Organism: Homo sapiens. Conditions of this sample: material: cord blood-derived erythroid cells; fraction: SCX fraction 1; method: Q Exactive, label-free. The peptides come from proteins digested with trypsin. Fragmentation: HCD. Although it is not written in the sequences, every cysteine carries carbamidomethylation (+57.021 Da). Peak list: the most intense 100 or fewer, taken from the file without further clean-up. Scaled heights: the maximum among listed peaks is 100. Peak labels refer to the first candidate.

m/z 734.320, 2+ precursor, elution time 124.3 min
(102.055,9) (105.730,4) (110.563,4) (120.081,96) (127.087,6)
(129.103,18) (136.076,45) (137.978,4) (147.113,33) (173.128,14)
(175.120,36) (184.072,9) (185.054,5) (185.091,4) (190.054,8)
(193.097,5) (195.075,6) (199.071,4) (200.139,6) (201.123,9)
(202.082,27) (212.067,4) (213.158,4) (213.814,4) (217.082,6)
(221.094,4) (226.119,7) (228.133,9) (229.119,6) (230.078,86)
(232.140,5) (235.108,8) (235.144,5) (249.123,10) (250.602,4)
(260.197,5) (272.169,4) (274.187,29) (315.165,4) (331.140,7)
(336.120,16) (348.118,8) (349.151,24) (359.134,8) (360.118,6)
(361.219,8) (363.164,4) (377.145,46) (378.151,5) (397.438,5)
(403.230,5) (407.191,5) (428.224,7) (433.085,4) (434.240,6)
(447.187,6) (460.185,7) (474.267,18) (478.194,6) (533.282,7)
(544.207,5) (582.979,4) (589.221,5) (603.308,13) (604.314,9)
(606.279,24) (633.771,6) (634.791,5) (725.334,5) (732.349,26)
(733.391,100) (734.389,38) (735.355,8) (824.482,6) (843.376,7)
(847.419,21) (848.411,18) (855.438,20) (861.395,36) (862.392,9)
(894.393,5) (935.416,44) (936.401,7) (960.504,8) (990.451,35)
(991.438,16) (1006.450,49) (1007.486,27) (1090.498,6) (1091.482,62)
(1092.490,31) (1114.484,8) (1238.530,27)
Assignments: 175.120 [y1 +R] | 274.187 [y2 +V] | 403.230 [y3 +Q[+0.9840]] | 474.267 [y4 +A] | 603.308 [y5 +E] | 732.349 [y6 +E] | 861.395 [y7 +E] | 1091.482 [y9 +TE] | 230.078 [b2 +ND] | 377.145 [b3 +F] | 478.194 [b4 +T] | 843.376 [y7-H2O] | 212.067 [b2-H2O] | 359.134 [b3-H2O] | 360.118 [b3-NH3] | 460.185 [b4-H2O] | 589.221 [b5-H2O] | 202.082 [a2] | 349.151 [a3] | 201.123 [int. Q[+0.9840]V-CO] | 229.119 [int. Q[+0.9840]V] | 249.123 [int. FT] | 102.055 [imm E] | 120.081 [imm F] | 378.151 [b3 iso1] | 604.314 [y5 iso1] | 862.392 [y7 iso1] | 1092.490 [y9 iso1]
Top candidate: NDFTEEEEAQ[+0.9840]VR
ID confidence: highly likely, 90%
Mods: deamidation on Q10
Chemical formula: C60H90N16O27
Share of listed intensity explained: 44%
Bonds covered: 10 of 11
Protein match: S-phase kinase-associated protein 1 (SKP1, P63208)
Protein positions: 143-154
Organism: Homo sapiens
Precursor neutral mass: 1466.625 Da
Residues whose order the peaks leave open: N1-D2